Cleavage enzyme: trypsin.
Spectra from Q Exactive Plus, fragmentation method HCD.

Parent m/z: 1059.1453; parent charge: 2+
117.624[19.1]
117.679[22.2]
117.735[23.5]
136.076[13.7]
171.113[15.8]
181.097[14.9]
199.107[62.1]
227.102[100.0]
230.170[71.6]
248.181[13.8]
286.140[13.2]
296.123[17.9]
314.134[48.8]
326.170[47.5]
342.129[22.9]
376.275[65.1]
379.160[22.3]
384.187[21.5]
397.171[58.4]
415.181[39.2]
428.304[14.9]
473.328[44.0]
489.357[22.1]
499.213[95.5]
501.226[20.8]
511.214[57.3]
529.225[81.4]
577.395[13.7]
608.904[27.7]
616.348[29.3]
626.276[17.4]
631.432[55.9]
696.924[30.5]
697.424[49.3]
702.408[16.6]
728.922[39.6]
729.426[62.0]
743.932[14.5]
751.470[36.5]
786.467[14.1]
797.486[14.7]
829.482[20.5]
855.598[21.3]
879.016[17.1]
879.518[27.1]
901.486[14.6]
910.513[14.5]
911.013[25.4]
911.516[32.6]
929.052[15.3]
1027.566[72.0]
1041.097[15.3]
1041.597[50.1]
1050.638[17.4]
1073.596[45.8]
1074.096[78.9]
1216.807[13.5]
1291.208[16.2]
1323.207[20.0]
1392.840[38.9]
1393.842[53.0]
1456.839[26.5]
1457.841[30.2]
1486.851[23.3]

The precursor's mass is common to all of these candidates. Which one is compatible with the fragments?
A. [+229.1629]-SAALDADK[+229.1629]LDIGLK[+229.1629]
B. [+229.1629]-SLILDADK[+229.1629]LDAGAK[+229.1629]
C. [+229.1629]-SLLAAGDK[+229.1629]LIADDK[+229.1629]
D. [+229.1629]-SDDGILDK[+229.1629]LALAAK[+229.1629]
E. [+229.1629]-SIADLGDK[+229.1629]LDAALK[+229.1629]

E fits best.

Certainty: near certain, 99%
Labelled peaks:
* 230.170 = whole tag
* 286.140 = internal DLG
* 376.275 = y1
* 473.328 = a3
* 489.357 = y2
* 608.904 = y7++
* 616.348 = b4
* 631.432 = y4
* 729.426 = b5
* 743.932 = b10++
* 751.470 = y10++
* 786.467 = b6
* 901.486 = b7
* 1050.638 = precursor-NH3++
* 1216.807 = y7
* 1486.851 = b10